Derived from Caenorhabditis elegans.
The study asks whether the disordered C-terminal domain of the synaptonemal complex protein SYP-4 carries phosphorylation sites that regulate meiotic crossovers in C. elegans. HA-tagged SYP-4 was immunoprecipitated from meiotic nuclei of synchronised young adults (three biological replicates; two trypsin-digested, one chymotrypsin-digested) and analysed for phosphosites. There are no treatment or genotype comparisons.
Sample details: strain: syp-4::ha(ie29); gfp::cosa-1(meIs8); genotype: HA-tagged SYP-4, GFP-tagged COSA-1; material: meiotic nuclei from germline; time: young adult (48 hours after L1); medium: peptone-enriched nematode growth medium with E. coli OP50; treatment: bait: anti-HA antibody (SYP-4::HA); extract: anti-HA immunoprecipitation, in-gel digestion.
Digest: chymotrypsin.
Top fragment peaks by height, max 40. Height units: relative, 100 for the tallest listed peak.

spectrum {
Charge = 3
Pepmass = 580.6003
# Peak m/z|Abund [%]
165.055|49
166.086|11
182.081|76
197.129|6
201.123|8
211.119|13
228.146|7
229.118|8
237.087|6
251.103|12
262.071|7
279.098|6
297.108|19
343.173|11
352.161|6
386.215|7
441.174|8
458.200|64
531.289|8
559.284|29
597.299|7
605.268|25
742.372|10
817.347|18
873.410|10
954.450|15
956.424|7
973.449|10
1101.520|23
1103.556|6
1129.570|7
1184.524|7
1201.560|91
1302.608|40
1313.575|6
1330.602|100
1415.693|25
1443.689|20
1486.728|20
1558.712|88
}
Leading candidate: ARDDFPDRLDELDY (confidence 0.99)
Modifications: none; Formula: C75H110N20O28; Monoisotopic mass: 1738.7798 Da; From protein: Succinate dehydrogenase [ubiquinone] flavoprotein subunit, mitochondrial (sdha-1, Q09508); Taxon: Caenorhabditis elegans; Peptide ends: one end was not made by the enzyme; Order taken from the database: A1-R2, P6-D7, L9-D10
Peak labels: 1330.602 b11, 1201.560 b10, 1558.712 b13, 182.081 y1, 458.200 b4, 1302.608 a11, 1415.693 a12, 605.268 b5, 1443.689 b12, 297.108 y2, 817.347 b7, 211.119 b2-NH3, 343.173 b3, 973.449 b8, 201.123 int(LD-CO), 229.118 int(LD), 441.174 b4-NH3, 228.146 b2, 1184.524 b10-NH3, 956.424 b8-NH3, 597.299 int(PDRLD), 1313.575 b11-NH3, 279.098 y2-H2O